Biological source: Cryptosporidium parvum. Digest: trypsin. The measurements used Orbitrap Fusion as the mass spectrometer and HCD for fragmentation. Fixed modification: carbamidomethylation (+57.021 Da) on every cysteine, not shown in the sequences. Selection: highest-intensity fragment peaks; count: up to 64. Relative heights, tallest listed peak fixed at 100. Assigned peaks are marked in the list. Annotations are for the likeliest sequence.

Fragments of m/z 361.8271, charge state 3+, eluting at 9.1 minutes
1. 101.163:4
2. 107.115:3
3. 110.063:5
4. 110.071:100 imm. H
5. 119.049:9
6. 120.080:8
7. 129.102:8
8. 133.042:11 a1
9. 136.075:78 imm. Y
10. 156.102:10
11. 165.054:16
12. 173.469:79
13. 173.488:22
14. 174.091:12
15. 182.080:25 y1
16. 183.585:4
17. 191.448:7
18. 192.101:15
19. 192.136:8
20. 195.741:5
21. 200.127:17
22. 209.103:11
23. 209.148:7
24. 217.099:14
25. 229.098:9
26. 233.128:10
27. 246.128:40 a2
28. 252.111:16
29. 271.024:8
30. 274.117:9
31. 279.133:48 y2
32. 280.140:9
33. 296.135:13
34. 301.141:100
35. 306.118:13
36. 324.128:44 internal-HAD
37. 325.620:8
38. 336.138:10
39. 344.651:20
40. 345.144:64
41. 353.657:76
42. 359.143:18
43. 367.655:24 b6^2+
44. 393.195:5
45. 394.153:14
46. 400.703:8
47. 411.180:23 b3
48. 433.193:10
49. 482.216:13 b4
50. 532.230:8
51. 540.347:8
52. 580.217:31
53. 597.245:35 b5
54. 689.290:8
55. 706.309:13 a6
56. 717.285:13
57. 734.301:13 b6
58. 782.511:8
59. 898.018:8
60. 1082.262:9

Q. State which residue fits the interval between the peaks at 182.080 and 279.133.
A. Taking the difference yields 97.053, in agreement with proline (P), residue mass 97.053.

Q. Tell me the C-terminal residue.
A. The residue is tyrosine (Y).

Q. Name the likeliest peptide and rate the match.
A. CIHADHAPY
Posterior probability: 0.99

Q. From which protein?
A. Oocyst EB module wall protein (1MB.208, A0A7G2HKJ3), residues 961 to 969.

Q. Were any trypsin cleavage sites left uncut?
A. No, none.